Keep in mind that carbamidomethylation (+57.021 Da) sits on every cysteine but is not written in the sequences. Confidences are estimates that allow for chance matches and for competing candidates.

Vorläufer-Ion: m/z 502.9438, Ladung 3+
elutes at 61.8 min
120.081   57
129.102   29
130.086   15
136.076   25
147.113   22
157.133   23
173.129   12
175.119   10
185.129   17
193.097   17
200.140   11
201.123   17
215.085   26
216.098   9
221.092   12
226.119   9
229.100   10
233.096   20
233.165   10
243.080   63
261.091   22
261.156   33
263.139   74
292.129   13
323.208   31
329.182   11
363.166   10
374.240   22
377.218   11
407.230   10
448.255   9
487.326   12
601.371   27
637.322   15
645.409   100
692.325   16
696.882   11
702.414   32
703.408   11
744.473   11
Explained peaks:
261.156  y2
702.414  y6
129.102  y1-H2O
601.371  y5
136.076  Y immonium
157.133  a2
374.240  y3
147.113  y1
185.129  b2
692.325  b7
130.086  y1-NH3
292.129  internal AGY
487.326  y4
329.182  internal LTN
363.166  internal AGYA
Peptide call: LAGYATDLTNLLNK
Certainty: secure, 99%
Other candidates: nothing close
Modified residues: none
Theoretical neutral mass: 1505.8090 Da
Intensity explained: 34%
Cleavages seen: 8 of 13
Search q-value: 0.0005
Source protein: Ferritin (PSYICH_LOCUS2826, A0A9P0CJ53)
Residues: 195-208
Precursor neutral mass: 1505.810 Da
Stretches of unproven order: L1-A2, G3-D7

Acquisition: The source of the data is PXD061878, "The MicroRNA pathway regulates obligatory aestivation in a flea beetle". The sample material stems from Psylliodes chrysocephalus. Sample conditions: material: whole body, adult females (pool of 4). The protease here was trypsin. The mass spectrometer used was Q Exactive, with HCD as the fragmentation method.